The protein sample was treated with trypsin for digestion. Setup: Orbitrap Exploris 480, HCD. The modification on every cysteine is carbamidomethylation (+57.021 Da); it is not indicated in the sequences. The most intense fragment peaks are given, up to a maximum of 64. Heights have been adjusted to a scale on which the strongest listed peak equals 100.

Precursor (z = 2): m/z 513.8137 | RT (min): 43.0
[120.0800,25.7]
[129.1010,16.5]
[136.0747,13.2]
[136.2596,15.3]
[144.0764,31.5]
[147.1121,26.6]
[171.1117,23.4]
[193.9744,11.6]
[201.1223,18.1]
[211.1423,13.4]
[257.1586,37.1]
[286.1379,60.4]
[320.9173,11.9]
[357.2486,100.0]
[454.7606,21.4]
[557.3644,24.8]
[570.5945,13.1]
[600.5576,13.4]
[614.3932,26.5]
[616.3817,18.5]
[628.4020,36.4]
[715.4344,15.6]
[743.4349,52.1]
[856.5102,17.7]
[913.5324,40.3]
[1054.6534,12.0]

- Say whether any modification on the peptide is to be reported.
  Negative.

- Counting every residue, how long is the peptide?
  Length: 10 residues.

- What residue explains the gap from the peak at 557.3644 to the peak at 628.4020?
  Subtraction gives 71.0376, which matches the residue mass of alanine (A) (71.0371).

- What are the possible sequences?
  LGDLASIPIK
Match probability: 0.99
Runners-up: none in contention

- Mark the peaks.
  y1 at 147.1121; y3 at 357.2486; y5 at 557.3644; y6 at 628.4020; y8 at 856.5102; y9 at 913.5324; b2 at 171.1117; b3 at 286.1379; y1-H2O at 129.1010; int(SI) at 201.1223; int(IP) at 211.1423

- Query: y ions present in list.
  y1, y3, y5, y6, y8 and y9.

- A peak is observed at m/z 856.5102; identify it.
  Ion: y8. m/z: 856.5102. Corresponds to the last 8 residues (DLASIPIK), charge 1+.

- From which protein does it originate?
  Chromosome condensation protein dpy-27 (dpy-27, P48996), residues 627 to 636.